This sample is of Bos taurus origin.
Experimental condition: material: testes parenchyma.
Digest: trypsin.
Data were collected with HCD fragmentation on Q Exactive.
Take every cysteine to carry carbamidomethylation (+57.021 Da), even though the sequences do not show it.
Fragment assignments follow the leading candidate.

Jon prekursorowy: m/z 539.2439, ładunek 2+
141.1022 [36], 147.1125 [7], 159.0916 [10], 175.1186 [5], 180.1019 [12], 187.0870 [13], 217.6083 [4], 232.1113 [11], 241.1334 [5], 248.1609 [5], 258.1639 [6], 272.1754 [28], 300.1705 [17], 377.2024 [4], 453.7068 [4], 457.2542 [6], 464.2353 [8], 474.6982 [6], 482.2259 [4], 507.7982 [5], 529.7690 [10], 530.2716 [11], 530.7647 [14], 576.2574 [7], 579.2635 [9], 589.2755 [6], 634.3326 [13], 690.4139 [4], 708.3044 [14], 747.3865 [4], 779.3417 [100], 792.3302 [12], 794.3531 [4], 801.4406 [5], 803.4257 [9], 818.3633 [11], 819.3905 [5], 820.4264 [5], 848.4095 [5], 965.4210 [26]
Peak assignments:
  159.0916 immonium W
  175.1186 y1+
  258.1639 a2+
  576.2574 y5+
  792.3302 y7+
Proposed peptides:
* WVTDGPCSR: 90%
Calculated monoisotopic mass: 1076.4709 Da | Precursor error: +2.1 ppm | Explained intensity: 9% | Bond coverage: 3 of 8 | Organism: Bos taurus